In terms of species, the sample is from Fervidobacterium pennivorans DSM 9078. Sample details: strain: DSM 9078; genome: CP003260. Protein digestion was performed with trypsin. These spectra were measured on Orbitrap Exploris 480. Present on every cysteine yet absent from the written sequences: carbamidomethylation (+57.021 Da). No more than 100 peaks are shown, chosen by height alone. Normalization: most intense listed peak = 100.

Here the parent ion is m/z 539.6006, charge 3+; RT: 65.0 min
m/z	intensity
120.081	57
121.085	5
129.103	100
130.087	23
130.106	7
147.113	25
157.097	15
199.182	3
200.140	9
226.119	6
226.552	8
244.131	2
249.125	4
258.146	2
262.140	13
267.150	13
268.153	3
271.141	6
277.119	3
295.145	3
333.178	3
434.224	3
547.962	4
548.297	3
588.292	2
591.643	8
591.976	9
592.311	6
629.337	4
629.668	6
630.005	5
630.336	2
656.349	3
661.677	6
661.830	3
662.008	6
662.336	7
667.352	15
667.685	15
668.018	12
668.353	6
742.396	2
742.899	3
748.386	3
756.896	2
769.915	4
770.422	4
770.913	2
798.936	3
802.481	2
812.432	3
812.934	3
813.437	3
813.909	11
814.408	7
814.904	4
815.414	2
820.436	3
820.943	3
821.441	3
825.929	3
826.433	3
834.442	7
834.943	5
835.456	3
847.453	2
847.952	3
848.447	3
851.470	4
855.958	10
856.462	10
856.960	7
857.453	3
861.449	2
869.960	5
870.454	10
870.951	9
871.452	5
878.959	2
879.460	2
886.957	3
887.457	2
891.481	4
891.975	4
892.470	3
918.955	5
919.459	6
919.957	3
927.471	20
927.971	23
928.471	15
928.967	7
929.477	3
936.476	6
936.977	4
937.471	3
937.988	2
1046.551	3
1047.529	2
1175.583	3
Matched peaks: [(147.113, "y1 +K"), (802.481, "y7"), (1046.551, "y9 +DE"), (1175.583, "y10 +E"), (588.292, "y10^2+"), (661.830, "y11^2+ +F"), (295.145, "b2 +FF"), (129.103, "y1-H2O"), (130.087, "y1-NH3"), (258.146, "y2-H2O"), (267.150, "a2"), (120.081, "imm. F"), (121.085, "imm. F M+1"), (130.106, "y1-H2O M+1"), (268.153, "a2 M+1")]
Possible peptides:
  FFFEDEGKEIVEK: 0.99
Modifications: none
Formula: C76H109N15O24
Monoisotopic mass: 1615.7770 Da
Intensity explained: 35%
Protein match: Manganese transport regulator (Ferpe_0372, H9UAG9)
Species: Fervidobacterium pennivorans
Residues whose order the peaks leave open: D5-E6, G7-E12